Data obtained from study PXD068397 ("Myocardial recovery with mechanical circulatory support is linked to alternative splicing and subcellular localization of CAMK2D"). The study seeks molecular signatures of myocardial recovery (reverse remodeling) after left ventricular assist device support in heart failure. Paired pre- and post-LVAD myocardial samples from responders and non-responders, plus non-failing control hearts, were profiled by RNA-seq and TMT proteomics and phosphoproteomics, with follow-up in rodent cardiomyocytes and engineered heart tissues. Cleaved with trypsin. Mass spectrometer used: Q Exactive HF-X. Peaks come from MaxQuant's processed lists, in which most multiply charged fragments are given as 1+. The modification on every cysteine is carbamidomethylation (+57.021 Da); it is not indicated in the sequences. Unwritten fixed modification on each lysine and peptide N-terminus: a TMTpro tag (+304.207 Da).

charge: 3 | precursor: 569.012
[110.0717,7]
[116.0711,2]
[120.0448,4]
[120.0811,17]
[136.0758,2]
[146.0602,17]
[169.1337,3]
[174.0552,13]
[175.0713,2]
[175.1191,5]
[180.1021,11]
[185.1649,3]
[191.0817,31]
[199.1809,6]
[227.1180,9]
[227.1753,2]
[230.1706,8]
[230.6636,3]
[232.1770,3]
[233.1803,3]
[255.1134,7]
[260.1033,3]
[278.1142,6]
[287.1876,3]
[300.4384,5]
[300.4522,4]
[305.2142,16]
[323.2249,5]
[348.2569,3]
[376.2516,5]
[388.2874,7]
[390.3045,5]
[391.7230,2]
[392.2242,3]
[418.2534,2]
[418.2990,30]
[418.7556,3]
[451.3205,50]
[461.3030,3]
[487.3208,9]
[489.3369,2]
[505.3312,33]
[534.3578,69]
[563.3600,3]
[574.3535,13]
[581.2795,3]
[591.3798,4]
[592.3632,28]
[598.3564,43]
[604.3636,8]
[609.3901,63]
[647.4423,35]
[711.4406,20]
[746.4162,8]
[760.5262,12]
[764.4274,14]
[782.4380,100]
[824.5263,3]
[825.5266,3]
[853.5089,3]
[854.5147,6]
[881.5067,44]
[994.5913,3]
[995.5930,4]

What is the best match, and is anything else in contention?
1. LSSW[+3.9949]VLLM[+15.9949]K - fairly confident

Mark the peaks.
* 175.0713 = int SS
* 199.1809 = int LL-CO
* 227.1753 = int LL
* 260.1033 = int SW[+3.9949]-H2O
* 278.1142 = int SW[+3.9949]
* 305.2142 = cleaved tag
* 390.3045 = a1
* 418.2990 = b1
* 451.3205 = y1
* 487.3208 = b2-H2O
* 505.3312 = b2
* 534.3578 = y2-CH4SO
* 574.3535 = b3-H2O
* 592.3632 = b3
* 598.3564 = y2
* 647.4423 = y3-CH4SO
* 711.4406 = y3
* 760.5262 = y4-CH4SO
* 764.4274 = b4-H2O
* 782.4380 = b4
* 824.5263 = y4
* 853.5089 = a5
* 881.5067 = b5
* 994.5913 = b6
* 995.5930 = b6 isotope

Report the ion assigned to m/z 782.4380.
The signal at m/z 782.4380 corresponds to b4, namely the first 4 residues (LSSW), charge 1+.

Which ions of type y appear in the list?
y1, y2, y3 and y4.